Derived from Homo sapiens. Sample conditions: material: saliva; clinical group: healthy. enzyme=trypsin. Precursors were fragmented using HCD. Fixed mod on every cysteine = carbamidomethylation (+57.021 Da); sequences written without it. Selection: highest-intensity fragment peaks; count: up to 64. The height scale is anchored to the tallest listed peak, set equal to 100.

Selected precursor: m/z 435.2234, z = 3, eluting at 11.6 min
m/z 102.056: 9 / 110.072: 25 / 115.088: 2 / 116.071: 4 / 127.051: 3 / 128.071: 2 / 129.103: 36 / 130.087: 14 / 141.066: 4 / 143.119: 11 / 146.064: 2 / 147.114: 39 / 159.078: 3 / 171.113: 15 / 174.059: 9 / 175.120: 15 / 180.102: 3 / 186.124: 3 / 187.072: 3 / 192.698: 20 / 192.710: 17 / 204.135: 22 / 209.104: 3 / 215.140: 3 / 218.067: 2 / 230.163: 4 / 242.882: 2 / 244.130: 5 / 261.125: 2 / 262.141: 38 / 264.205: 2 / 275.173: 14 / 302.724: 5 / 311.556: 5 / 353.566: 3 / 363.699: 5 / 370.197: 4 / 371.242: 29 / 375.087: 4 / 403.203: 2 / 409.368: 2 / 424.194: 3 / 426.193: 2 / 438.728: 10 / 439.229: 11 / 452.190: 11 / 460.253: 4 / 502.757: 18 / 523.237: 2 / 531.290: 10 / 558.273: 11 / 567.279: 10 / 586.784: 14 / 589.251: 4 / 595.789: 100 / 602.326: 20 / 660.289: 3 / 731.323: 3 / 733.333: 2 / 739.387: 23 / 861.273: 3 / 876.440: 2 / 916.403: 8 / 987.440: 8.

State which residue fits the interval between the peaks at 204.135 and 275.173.
The gap equals 71.038 and corresponds to alanine (A), which has a residue mass of 71.037.

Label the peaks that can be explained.
147.114 -> y1, 204.135 -> y2, 275.173 -> y3, 460.253 -> y5, 531.290 -> y6, 602.326 -> y7, 739.387 -> y8, 370.197 -> y8^2+, 876.440 -> y9, 438.728 -> y9^2+, 502.757 -> y11^2+, 567.279 -> y12^2+, 595.789 -> y13^2+, 171.113 -> b2, 129.103 -> y1-H2O, 130.087 -> y1-NH3, 186.124 -> y2-H2O, 143.119 -> a2, 159.078 -> int GQ(deam)-CO, 187.072 -> int GQ(deam), 209.104 -> int AH, 110.072 -> H immonium, 439.229 -> y9^2+ isotope

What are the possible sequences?
- LGQ(deam)GAHHAAGQAGK: 99%

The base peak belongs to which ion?
m/z 595.789 represents y13^2+, namely the last 13 residues (GQGAHHAAGQAGK), charge 2+.

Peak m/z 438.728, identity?
At m/z 438.728: y9^2+, corresponding to the last 9 residues (HHAAGQAGK), charge 2+.

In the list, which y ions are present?
y1, y2, y3, y5, y6, y7, y8, y9, y11, y12 and y13.

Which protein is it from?
Suprabasin (SBSN, Q6UWP8), residues 512 to 525.